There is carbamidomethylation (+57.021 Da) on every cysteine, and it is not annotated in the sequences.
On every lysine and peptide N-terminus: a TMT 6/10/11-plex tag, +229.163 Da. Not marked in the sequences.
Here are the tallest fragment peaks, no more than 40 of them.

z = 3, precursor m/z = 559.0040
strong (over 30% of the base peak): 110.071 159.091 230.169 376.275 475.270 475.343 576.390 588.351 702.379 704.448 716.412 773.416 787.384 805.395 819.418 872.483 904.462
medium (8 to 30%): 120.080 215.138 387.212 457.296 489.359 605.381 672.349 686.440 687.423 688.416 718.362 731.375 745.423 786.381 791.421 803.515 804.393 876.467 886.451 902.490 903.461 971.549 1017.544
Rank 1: NLMNAVVQTVK - very high, 99%
Modified residues: only the fixed ones
Chemical formula: C68[13C]8H133N17[15N]2O20S
Calculated monoisotopic mass: 1673.9904 Da
Error: -0.1 ppm
Matched intensity: 40%
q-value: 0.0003
Residues whose order the peaks leave open: N1-L2, M3-N4
Peaks accounted for: {"intact tag": 230.169, "y1": 376.275, "b2": 457.296, "y2": 475.343, "y3": 576.390, "y4-H2O": 686.440, "y4-NH3": 687.423, "b4": 702.379, "y4": 704.448, "a5": 745.423, "b5": 773.416, "y5": 803.515, "b6": 872.483, "b7": 971.549}

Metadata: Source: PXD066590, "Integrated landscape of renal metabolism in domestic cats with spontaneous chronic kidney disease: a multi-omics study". Source species: Felis catus. Sample conditions: material: kidney cortex. Digest: trypsin. The spectra were recorded on Orbitrap Fusion Lumos.